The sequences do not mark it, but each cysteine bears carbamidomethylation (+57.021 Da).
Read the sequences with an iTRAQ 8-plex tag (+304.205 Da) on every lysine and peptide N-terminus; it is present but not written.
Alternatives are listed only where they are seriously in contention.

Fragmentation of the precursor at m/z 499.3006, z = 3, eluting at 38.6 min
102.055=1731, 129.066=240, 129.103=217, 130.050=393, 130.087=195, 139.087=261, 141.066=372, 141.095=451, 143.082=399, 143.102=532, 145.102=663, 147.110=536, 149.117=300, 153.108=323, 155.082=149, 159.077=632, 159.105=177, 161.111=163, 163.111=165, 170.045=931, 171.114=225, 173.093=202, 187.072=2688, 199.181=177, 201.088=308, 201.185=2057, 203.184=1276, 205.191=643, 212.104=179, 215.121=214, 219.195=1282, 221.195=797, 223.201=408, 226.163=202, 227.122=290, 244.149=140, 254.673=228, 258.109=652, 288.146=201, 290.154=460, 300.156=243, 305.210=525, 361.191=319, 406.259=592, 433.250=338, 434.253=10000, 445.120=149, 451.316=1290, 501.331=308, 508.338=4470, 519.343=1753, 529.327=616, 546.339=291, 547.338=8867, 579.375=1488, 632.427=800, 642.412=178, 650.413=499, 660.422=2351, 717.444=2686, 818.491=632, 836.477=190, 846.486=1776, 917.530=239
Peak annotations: 451.316: y1, 226.163: y1^2, 508.338: y2, 254.673: y2^2, 579.375: y3, 650.413: y4, 836.477: y6, 434.253: b1, 547.338: b2, 660.422: b3, 717.444: b4, 846.486: b5, 917.530: b6, 529.327: b2-H2O, 642.412: b3-H2O, 406.259: a1, 519.343: a2, 632.427: a3, 818.491: a5, 129.066: int AG, 143.082: int AA, 159.077: int GE-CO, 171.114: int IG, 173.093: int EA-CO, 187.072: int GE, 201.088: int EA, 258.109: int GEA, 300.156: int IGE, 102.055: imm(E), 305.210: intact tag
Suggested sequence: ELIGEAAGK (near certain)
Calculated mass: 1494.8867 Da
Matched intensity: 75%
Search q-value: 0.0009
Measured neutral mass: 1494.880 Da
Residues the ladder does not order: none

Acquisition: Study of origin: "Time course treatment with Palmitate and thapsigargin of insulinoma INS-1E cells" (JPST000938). Sample from Rattus rattus. Conditions of this sample: material: INS-1E insulinoma cells; strain: INS-1E. Proteins were proteolysed with trypsin. Mass spectrometer: LTQ Orbitrap Velos. Fragmentation method: HCD.